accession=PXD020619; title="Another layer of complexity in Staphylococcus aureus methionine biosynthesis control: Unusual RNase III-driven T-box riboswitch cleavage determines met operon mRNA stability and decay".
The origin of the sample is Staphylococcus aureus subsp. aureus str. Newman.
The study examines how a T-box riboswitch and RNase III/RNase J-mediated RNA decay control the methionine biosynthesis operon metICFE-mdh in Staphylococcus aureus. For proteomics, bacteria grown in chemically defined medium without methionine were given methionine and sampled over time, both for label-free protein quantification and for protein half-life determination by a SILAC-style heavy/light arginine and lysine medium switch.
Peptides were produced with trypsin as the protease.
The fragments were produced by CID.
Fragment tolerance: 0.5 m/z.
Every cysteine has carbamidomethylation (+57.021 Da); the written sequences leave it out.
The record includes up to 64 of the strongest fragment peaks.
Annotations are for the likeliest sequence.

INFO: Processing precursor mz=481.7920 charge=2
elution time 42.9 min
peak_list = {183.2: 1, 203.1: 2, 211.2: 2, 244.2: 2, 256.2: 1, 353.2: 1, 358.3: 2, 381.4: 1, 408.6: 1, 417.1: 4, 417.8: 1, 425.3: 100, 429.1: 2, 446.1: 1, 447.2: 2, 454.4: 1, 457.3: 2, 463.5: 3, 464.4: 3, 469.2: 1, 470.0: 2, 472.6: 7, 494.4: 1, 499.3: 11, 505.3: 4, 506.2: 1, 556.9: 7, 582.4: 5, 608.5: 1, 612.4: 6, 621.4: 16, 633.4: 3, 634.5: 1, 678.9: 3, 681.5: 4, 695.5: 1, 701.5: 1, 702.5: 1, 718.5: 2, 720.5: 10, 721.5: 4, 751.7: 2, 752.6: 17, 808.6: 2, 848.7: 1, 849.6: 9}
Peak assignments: y8++ 425.3; y5 582.4; b6-NH3 621.4; y7 752.6; y8 849.6
Match: IPAVQEAVK[+8.0142]
Probability correct: 99%
Competing matches: none in contention
Formula: C37[13C]6H75N9[15N]2O13
Theoretical neutral mass: 961.5688 Da
Precursor mass error: +0.7 ppm
Intensity explained: 57%
Bonds covered: 3 of 8
Neutral mass: 961.569 Da
Order not shown by the fragments: A3-V4, Q5-K9